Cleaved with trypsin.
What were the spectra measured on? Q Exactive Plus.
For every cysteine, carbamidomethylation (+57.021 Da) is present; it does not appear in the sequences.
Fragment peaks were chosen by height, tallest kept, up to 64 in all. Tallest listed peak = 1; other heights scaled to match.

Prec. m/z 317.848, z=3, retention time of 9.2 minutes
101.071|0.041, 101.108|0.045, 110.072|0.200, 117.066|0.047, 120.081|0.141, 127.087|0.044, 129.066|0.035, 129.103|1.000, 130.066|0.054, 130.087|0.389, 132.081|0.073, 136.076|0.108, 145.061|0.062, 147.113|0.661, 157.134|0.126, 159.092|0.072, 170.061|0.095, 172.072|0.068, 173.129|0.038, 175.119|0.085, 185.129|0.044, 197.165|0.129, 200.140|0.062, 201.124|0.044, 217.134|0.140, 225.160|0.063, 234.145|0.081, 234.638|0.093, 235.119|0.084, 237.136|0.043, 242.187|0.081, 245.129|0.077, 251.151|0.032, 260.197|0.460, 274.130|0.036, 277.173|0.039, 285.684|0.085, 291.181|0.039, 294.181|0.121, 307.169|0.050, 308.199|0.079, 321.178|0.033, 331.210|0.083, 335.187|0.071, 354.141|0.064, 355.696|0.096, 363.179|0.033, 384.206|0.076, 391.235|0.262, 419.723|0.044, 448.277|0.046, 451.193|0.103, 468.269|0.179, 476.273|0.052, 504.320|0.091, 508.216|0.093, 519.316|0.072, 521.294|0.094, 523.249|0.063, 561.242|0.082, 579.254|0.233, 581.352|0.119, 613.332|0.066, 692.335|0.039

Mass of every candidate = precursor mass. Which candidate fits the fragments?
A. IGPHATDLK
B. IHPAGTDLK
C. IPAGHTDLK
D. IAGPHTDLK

Result: D, IAGPHTDLK. Matched b and y ions stand at 5 for A, 6 for B, 7 for C and 10 for D.

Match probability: 0.99
Assignments: immonium K = 101.108; immonium H = 110.072; y1-H2O = 129.103; y1-NH3 = 130.087; y1 = 147.113; a2 = 157.134; b2 = 185.129; y2-H2O = 242.187; y2 = 260.197; y5++ = 307.169; HTD internal = 354.141; y6++ = 355.696; AGPH internal = 363.179; y7++ = 384.206; y8++ = 419.723; PHTD internal = 451.193; y4 = 476.273; y5 = 613.332; b7 = 692.335